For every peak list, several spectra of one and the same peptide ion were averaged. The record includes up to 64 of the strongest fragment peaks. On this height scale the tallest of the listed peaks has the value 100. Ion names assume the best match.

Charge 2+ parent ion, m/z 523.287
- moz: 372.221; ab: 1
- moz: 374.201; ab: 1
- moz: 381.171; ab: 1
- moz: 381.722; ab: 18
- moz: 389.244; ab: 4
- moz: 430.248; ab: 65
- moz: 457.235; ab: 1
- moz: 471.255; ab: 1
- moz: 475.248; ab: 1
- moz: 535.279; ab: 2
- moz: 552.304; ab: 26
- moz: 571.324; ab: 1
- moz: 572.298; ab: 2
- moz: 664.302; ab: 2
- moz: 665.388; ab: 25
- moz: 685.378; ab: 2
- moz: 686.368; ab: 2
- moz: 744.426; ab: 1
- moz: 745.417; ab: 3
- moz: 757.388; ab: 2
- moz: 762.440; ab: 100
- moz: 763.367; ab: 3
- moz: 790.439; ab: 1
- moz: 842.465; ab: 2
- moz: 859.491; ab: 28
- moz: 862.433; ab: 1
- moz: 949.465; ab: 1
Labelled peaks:
389.244 y3 +TIR
552.304 y4 +Y
665.388 y5 +I
762.440 y6 +P
381.722 y6++
859.491 y7 +P
430.248 y7++
381.171 b4
372.221 y3-NH3
535.279 y4-NH3
744.426 y6-H2O
745.417 y6-NH3
842.465 y7-NH3
374.201 internal-PIY
471.255 internal-PPIY
475.248 internal-PIYT
572.298 internal-PPIYT
685.378 internal-PPIYTI
Top candidate: ADPPIYTIR - 99%
Modified residues: none
Elemental formula: C48H76N12O14

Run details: Source species: Zea mays. Dissociation method: CID.